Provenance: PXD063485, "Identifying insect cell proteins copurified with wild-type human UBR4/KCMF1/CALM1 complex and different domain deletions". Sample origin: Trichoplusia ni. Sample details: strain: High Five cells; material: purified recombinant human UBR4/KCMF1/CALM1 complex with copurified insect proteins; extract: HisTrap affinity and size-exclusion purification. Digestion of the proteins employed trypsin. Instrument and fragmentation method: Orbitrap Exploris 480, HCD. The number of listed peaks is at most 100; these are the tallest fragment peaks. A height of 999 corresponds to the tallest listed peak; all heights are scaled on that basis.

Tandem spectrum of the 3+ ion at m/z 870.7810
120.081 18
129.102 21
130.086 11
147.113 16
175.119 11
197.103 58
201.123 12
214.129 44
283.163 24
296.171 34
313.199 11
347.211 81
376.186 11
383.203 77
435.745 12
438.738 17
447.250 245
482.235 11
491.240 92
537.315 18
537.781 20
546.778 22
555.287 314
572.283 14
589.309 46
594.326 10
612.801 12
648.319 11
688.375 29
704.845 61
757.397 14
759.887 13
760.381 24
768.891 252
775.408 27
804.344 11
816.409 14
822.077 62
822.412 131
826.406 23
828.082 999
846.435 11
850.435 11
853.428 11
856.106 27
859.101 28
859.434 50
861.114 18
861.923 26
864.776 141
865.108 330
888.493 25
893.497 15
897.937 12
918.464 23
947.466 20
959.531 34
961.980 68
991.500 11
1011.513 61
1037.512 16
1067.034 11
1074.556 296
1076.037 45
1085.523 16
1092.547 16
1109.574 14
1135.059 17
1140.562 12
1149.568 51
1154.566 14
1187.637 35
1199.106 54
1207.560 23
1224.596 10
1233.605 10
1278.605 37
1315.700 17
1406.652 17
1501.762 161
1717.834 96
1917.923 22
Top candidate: GRVFEVSLADLQADTDAERSFRK
How sure: 99%
Runners-up: none in contention
Monoisotopic mass: 2609.3198 Da; Share of listed intensity explained: 64%; Bond coverage: 18 of 22; Source protein: Small ribosomal subunit protein eS1 (LOC113498677, A0A7E5W2S7); Order not fixed by the main ion series: G1-R2, T15-D16, A17-E18, S20-F21
Identified fragments: 865.108 = p-NH3+++; 555.287 = y9++; 1074.556 = b10; 768.891 = y13++; 447.250 = y7++; 1501.762 = b14; 864.776 = p-H2O+++; 1717.834 = b16; 347.211 = y5++; 961.980 = y17++; 1011.513 = y18++; 197.103 = b2-NH3; 1199.106 = y21++; 1149.568 = y20++; 589.309 = b5; 1076.037 = y19++; 214.129 = b2; 1278.605 = y11-NH3; 1187.637 = b11; 959.531 = b9; 296.171 = b3-NH3; 688.375 = b6; 775.408 = b7; 861.923 = y15++; 888.493 = b8; 760.381 = y13-NH3++; 918.464 = y16++; 1207.560 = y10-NH3; 826.406 = y14++; 1917.923 = b18; 546.778 = y9-NH3++; 129.102 = y1-H2O; 537.781 = b10++; 120.081 = imm F; 537.315 = y4; 1406.652 = y12-NH3; 1315.700 = b12; 438.738 = y7-NH3++; 1037.512 = b19++; 1092.547 = y9-NH3; 147.113 = y1; 893.497 = y7; 1154.566 = b21++; 572.283 = b5-NH3; 757.397 = b7-H2O; 1109.574 = y9; 759.887 = y13-H2O++; 612.801 = y10++; 435.745 = b8-H2O++; 1140.562 = y20-H2O++; 201.123 = internal-SL; 376.186 = internal-VFE; 1067.034 = y19-H2O++; 648.319 = y11++; 313.199 = b3; 991.500 = y8-NH3; 130.086 = y1-NH3; 1224.596 = y10; 594.326 = b11++